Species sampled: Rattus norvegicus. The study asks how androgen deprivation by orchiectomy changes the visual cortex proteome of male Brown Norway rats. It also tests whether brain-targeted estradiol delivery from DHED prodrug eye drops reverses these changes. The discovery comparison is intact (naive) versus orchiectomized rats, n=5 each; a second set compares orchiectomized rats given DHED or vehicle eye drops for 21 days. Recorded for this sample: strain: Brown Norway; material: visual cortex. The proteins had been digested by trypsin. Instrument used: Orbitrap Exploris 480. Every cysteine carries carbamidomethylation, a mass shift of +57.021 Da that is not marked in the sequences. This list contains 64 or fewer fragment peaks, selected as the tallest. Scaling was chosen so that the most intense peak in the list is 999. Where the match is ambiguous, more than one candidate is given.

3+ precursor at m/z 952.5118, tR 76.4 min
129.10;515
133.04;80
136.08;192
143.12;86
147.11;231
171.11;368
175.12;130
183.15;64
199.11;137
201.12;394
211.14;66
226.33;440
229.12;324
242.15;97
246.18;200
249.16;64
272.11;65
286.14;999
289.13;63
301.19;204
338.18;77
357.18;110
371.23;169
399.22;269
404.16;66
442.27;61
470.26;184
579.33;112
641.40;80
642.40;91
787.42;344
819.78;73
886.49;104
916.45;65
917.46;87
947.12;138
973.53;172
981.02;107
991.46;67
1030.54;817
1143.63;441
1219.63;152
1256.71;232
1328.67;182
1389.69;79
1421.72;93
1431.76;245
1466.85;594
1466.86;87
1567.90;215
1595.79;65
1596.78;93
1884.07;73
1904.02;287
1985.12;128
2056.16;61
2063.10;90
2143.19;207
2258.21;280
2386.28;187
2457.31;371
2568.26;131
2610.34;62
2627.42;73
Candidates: {"DLGLAQDSATSTKTPILLGSVAHQIYR": "99%"}
Formula: C125H207N35O41 | Matched intensity: 66% | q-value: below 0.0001 | From protein: 3-hydroxyisobutyrate dehydrogenase, mitochondrial (Hibadh, P29266) | Location: 284-310 | Precursor neutral mass: 2854.514 Da
Assigned peaks: 286.14: b3, 1030.54: y9, 1466.85: y13, 1143.63: y10, 201.12: a2, 2457.31: y23, 171.11: internal LG, 787.42: y6, 229.12: b2, 2258.21: y21, 399.22: b4, 1256.71: y11, 1567.90: y14, 2143.19: y20, 136.08: imm. Y, 2386.28: y22, 470.26: b5, 973.53: y8, 371.23: a4, 199.11: internal TP, 175.12: y1, 1985.12: y18, 579.33: y4, 886.49: y7, 242.15: internal QI, 143.12: internal LG-CO, 1389.69: b14, 338.18: y2, 1884.07: y17, 2627.42: y25, 211.14: internal PI, 183.15: internal PI-CO, 442.27: a5, 2056.16: y19